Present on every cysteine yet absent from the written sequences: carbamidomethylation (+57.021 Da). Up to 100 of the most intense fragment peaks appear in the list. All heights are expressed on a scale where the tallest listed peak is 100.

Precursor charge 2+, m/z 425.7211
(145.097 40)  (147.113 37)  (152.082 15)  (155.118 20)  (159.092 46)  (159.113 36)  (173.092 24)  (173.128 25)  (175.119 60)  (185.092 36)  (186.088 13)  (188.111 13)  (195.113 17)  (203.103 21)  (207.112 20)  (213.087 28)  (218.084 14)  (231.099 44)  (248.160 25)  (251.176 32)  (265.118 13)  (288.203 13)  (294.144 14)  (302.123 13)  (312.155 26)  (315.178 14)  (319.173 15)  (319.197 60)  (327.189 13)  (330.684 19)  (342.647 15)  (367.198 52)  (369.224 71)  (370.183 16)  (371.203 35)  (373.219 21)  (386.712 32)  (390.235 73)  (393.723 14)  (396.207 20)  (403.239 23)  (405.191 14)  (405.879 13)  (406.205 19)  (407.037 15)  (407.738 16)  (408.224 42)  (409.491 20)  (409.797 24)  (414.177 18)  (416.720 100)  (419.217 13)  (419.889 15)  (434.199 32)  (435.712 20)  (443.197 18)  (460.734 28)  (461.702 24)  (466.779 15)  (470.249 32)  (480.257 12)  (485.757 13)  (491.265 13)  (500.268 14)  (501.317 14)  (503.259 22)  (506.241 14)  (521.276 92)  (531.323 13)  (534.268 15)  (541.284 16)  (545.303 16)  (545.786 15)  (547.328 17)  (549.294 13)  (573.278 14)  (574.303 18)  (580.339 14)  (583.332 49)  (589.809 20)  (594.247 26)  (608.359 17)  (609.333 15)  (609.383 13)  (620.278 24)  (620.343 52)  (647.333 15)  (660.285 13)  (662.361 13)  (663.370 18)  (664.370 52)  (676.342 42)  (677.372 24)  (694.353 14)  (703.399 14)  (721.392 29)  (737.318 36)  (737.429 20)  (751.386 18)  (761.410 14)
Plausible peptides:
1. ETVMAATK - 99%
Elemental formula: C35H63N9O13S
Monoisotopic mass: 849.4266 Da
Share of listed intensity explained: 24%
From protein: Eukaryotic translation initiation factor 3 subunit C (TGME49_294620, S8GL66)
Taxon: Toxoplasma gondii
Neutral mass: 849.428 Da
Residues the ladder does not order: none
What each peak is: precursor-H2O++ at 416.720, y5 at 521.276, y4 at 390.235, y3 at 319.197, y6 at 620.343, b2 at 231.099, y1 at 147.113, y7 at 721.392, b2-H2O at 213.087, b3-H2O at 312.155, y2 at 248.160, a2 at 203.103, b4-H2O at 443.197

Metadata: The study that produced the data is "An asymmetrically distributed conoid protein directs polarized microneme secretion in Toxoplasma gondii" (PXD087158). This one is from Toxoplasma gondii ME49. Proximity-labelling proteomics in Toxoplasma gondii to map protein neighbourhoods of the inner conoid. CF5-TurboID samples were compared with cytosolic TurboID controls, and N- and C-terminal ICAT TurboID fusions were compared with matching controls, with two to three biological replicates each. Recorded for this sample: extract: streptavidin enrichment of biotinylated proteins, in-gel tryptic digest. Enzyme used for proteolysis: trypsin.